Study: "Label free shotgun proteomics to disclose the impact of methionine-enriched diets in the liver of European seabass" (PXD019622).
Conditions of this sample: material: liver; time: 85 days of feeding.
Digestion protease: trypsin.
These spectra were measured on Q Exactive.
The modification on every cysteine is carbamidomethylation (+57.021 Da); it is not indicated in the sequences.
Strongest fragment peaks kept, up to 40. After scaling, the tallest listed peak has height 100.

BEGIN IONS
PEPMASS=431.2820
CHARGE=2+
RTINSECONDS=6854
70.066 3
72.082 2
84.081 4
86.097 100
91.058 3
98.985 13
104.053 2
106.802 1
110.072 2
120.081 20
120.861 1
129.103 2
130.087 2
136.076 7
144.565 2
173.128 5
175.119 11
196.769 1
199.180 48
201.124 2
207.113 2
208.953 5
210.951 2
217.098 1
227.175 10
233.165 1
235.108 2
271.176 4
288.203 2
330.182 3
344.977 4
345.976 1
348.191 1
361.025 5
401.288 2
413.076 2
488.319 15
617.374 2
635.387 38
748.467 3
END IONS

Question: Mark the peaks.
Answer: y1 +R (175.119), y2 +L (288.203), y3 +L (401.288), y4 +S (488.319), y5 +F (635.387), y6 +L (748.467), b2 +LL (227.175), y2-17 (271.176), y5-18 (617.374), a2 (199.180), int SL-28 (173.128), int SL (201.124), int FS-28 (207.113), int FS-18 (217.098), int FS (235.108), int LFS-18 (330.182), int LFS (348.191), immonium L/I (86.097), immonium F (120.081)

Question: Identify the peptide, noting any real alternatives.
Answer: LLFSLLR - very high

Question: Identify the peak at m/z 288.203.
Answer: That's y2 at m/z 288.203, in other words the last 2 residues (LR), charge 1+.

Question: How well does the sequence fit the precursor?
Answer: Theory gives m/z 431.2815; the error is then +1.2 ppm.

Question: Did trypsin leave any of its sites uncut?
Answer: No missed sites.

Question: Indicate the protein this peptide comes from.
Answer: J domain-containing protein (LOC127369371, A0A8P4K5E8), residues 1808 to 1814 (other genes whose proteins hold it: 1).